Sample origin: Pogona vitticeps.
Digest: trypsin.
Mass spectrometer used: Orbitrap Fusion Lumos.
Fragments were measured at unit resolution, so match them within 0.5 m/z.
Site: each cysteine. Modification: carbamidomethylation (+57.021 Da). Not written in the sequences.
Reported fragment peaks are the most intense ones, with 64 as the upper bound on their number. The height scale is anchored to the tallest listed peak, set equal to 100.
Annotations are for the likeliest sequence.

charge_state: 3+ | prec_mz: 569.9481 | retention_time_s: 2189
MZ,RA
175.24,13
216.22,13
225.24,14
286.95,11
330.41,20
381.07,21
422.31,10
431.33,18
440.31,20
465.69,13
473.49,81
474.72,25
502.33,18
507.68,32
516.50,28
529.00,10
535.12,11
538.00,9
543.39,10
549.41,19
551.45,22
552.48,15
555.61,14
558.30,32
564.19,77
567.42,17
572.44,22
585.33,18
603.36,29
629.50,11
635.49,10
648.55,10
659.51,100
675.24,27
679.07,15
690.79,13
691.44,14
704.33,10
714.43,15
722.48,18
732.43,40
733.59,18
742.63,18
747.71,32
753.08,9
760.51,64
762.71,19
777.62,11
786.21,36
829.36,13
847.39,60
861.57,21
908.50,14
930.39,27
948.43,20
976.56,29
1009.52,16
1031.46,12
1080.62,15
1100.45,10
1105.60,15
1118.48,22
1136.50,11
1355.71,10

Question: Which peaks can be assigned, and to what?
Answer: 659.51 y6 | 473.49 y4 | 564.19 prec-H2O³⁺ | 760.51 y7 | 847.39 b7 | 732.43 b6 | 786.21 y14²⁺ | 976.56 y9 | 603.36 b5 | 516.50 b9-H2O²⁺ | 930.39 b8-H2O | 1118.48 b10-H2O | 572.44 y5 | 861.57 y8 | 381.07 y7²⁺ | 948.43 b8 | 440.31 b4 | 330.41 y6²⁺ | 733.59 b6 isotope | 431.33 y8²⁺ | 742.63 y13²⁺ | 585.33 b5-H2O | 1105.60 y10 | 714.43 b6-H2O | 225.24 b2 | 829.36 b7-H2O | 175.24 y1 | 1031.46 b9-H2O | 286.95 y5²⁺ | 1136.50 b10 | 422.31 b4-H2O or y8-H2O²⁺ | 1355.71 y12 | 704.33 a6

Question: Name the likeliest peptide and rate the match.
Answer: HSQSYEDTTSVGLKR (prob. 99%)

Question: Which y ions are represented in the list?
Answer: y1, y4, y5, y6, y7, y8, y9, y10, y12, y13 and y14.